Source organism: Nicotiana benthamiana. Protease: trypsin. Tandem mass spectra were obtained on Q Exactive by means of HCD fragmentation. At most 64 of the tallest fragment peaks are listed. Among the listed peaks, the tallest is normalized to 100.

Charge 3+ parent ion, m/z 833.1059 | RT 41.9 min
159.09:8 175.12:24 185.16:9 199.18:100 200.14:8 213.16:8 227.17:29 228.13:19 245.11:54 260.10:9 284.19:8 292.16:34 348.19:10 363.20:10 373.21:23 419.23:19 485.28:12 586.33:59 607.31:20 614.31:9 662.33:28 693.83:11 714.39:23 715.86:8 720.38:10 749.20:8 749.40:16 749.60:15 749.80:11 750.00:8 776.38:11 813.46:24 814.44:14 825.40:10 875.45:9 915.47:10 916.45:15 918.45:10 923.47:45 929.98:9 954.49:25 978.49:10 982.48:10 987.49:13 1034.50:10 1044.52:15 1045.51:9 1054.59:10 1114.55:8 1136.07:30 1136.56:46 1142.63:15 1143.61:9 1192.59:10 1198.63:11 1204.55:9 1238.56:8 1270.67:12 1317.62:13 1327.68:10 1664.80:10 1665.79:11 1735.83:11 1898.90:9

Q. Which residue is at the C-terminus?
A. E (glutamate).

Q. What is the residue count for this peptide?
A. 21 residues in total.

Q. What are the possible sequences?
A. {"IIGFDNVRQVQC[+57.0215]ISFIAYKPE": "99%"}

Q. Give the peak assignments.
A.
245.11 y2
373.21 y3
607.31 y5
720.38 y6
954.49 y8
614.31 y10 2+
1136.07 y19 2+
1192.59 y20 2+
227.17 b2
284.19 b3
1142.63 b10
1270.67 b11
715.86 b12 2+
199.18 a2
348.19 int. ISF
363.20 int. AYK
419.23 int. SFIA
1136.56 y19 2+ isotope

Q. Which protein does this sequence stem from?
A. Ribulose bisphosphate carboxylase small subunit, chloroplastic 1 (RBCS1, P69250, Nicotiana sylvestris), residues 158 to 178 (not unique: other genes encoding it, 10).

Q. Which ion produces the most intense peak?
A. Ion: a2. m/z: 199.18. Corresponds to the first 2 residues (II), charge 1+, minus CO.